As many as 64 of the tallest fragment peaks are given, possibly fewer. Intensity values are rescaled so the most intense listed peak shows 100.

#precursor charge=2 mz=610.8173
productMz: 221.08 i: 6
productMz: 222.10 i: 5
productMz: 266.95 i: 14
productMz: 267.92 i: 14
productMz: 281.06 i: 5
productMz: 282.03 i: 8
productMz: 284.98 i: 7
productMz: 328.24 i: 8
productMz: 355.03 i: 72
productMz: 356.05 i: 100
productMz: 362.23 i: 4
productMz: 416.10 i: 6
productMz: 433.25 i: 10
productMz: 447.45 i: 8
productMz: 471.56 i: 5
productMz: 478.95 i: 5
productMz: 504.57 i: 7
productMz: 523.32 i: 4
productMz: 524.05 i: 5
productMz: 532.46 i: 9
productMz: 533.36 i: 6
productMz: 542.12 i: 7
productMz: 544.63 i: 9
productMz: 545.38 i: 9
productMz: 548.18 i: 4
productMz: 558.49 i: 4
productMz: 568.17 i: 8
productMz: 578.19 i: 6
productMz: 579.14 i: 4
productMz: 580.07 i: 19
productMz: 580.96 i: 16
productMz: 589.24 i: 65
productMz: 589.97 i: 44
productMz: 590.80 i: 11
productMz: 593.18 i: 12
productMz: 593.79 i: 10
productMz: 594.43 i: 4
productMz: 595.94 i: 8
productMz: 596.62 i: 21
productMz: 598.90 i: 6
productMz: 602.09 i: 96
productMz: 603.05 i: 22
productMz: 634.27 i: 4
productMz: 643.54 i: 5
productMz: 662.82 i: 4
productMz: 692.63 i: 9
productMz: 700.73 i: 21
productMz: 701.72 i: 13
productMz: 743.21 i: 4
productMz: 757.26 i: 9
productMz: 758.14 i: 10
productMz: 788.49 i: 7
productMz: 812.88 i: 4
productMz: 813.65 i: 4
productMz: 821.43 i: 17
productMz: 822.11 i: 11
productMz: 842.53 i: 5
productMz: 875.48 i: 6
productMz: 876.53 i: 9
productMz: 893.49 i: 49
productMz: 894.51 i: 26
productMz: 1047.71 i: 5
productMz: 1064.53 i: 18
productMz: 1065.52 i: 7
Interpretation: (+43.01)-LGNPTYVATNK - more likely than not, 75%; none of these - less likely, 25%
Measured neutral mass: 1219.620 Da
What each peak is: y5++ 266.95, b3 328.24, y3 362.23, y4 433.25, y8++ 447.45, y5 532.46, precursor-H2O++ 602.09, b7 788.49, b8-NH3 842.53, y8-H2O 875.48, y8-NH3 876.53, y8 893.49, y8 13C 894.51, y10 1064.53, y10 13C 1065.52

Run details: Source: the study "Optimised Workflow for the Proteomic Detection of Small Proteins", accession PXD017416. Taxonomy: Bacillus subtilis subsp. subtilis str. 168. The sample: strain: 168 trp+; material: cells; extract: Lys-C digest; method: LTQ Orbitrap Elite, CID. Peptides were fragmented with CID. Fragment m/z values are accurate only to about 0.5.